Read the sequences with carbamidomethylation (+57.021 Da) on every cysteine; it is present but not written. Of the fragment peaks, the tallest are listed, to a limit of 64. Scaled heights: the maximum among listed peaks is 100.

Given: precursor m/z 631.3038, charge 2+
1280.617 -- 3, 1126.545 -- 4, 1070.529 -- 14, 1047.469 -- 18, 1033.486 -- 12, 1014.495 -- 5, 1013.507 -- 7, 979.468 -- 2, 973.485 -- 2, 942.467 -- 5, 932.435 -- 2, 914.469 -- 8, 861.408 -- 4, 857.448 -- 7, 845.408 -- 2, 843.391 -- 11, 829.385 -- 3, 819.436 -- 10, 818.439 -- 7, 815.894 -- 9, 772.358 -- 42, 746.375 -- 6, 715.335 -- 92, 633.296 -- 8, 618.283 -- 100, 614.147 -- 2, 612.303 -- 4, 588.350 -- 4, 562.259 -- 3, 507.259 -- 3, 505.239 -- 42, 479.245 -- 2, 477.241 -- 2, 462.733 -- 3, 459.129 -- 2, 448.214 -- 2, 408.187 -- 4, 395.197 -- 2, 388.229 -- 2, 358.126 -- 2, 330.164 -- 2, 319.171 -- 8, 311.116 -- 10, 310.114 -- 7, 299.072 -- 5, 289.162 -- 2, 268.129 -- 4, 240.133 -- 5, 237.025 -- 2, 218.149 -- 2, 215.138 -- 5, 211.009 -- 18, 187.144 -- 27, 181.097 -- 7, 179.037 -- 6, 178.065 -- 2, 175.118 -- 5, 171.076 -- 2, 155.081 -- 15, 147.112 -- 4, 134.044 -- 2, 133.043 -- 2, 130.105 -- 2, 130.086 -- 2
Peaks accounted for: y(1) +R = 175.118, y(2) +N = 289.162, y(5) +SEQ = 633.296, y(6) +I = 746.375, y(7) +D = 861.408, y(8) +A = 932.435, y(9) +D = 1047.469, b(2) +TL = 215.138, b(3) +D = 330.164, y(7)-H2O = 843.391, a(2) = 187.144
ID: TLDADISEQNR
How sure: 90%
Next best: -
Molecular formula: C50H84N16O22
Precursor error: -1.2 ppm
Protein: Protocadherin Fat 2 (FAT2, Q9NYQ8)
Organism: Homo sapiens
Stretches of unproven order: T1-L2, S7-Q9

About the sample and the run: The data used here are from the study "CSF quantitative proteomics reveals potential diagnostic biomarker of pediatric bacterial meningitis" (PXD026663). Origin (species): Homo sapiens. The sample: material: cerebrospinal fluid. The digestion used trypsin. These spectra were measured on Q Exactive. Fragment peaks have been charge-reduced to 1+ wherever their charge could be determined.